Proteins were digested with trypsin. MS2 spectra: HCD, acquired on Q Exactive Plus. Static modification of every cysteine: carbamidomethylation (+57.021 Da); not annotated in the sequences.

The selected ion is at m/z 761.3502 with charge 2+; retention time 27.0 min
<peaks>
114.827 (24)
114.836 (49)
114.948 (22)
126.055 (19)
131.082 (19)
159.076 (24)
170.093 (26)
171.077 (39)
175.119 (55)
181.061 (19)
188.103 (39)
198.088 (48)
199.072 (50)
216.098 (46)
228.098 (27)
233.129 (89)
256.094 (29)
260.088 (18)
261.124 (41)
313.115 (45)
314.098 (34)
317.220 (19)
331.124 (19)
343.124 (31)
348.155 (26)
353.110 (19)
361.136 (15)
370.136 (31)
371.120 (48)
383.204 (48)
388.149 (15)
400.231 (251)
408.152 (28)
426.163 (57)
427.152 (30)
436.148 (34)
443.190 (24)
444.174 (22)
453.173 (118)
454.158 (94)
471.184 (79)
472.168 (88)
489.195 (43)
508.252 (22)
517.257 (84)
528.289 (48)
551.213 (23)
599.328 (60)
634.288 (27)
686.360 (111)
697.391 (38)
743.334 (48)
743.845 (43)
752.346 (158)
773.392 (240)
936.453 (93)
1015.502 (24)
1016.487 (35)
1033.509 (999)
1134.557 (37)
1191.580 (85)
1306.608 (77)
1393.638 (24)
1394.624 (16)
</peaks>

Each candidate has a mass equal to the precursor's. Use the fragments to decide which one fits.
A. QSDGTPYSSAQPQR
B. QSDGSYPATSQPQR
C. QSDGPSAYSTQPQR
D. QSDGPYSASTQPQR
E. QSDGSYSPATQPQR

Choice A (QSDGTPYSSAQPQR). Compare the matched b and y ions: 17 for A, 10 for B, 10 for C, 10 for D and 10 for E.

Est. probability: 99%
Peak identities:
- 175.119: y1
- 400.231: y3
- 528.289: y4
- 599.328: y5
- 686.360: y6
- 773.392: y7
- 936.453: y8
- 1033.509: y9
- 517.257: y9(2+)
- 1134.557: y10
- 1191.580: y11
- 1306.608: y12
- 1393.638: y13
- 216.098: b2
- 331.124: b3
- 388.149: b4
- 489.195: b5
- 383.204: y3-NH3
- 1015.502: y9-H2O
- 1016.487: y9-NH3
- 508.252: y9-H2O(2+)
- 198.088: b2-H2O
- 199.072: b2-NH3
- 313.115: b3-H2O
- 314.098: b3-NH3
- 370.136: b4-H2O
- 371.120: b4-NH3
- 471.184: b5-H2O
- 472.168: b5-NH3
- 188.103: a2
- 752.346: precursor-H2O(2+)
- 131.082: GT-CO internal
- 159.076: GT internal
- 233.129: PY-CO internal
- 260.088: SDG internal
- 261.124: PY internal
- 348.155: PYS internal
- 361.136: SDGT internal
- 634.288: PYSSAQ internal